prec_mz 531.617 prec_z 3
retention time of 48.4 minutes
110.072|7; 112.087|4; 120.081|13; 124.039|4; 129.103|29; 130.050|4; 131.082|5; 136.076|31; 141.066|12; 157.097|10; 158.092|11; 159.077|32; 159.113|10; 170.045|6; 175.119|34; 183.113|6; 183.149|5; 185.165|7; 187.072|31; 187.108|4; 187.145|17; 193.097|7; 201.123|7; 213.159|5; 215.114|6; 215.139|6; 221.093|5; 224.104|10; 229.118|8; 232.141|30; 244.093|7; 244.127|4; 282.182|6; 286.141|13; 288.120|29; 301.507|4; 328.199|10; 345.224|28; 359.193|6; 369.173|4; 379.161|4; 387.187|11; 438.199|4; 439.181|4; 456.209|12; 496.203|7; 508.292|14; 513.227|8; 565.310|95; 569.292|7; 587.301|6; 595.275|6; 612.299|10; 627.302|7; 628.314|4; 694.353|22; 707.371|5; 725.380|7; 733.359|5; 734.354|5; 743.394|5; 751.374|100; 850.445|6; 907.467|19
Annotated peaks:
ion	m/z
y1	175.12
y2	232.14
y3	345.22
y4	508.29
y5	565.31
y6	694.35
y7	751.37
y8	850.45
y9	907.47
b2	159.08
b3	288.12
b4	387.19
b6	587.30
b8	743.39
y1-NH3	158.09
y2-NH3	215.11
y3-NH3	328.20
y7-H2O	733.36
y7-NH3	734.35
b2-H2O	141.07
b4-H2O	369.17
b6-H2O	569.29
b8-H2O	725.38
a2	131.08
a4	359.19
internal-VG-CO	129.10
internal-VG	157.10
internal-SV-CO	159.11
internal-LS-H2O	183.11
internal-VL-CO	185.17
internal-GE	187.07
internal-SV	187.11
internal-GY-CO	193.10
internal-LS	201.12
internal-VL	213.16
internal-GY	221.09
internal-EV	229.12
internal-GEG	244.09
internal-SVG	244.13
internal-GEV	286.14
immonium R-NH3	112.09
immonium Y	136.08
Hits:
- TGEVLSVGVGEGYLGR, probability 0.99
Modified residues: none; Calculated monoisotopic mass: 1591.8206 Da; Bond coverage: 13 of 15; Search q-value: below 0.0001; Protein match: ATP synthase subunit alpha (atpA, A0ABY6IC07); Protein positions: 95-110; Taxon: Streptomyces peucetius; Measured neutral mass: 1591.829 Da; Order not shown by the fragments: T1-G2, L5-S6

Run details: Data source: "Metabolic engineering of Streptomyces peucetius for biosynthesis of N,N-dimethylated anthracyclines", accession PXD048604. The biological source of the sample is Streptomyces peucetius subsp. caesius. Peptides were produced with trypsin as the protease. Fragment spectra were generated by HCD and measured on Q Exactive HF.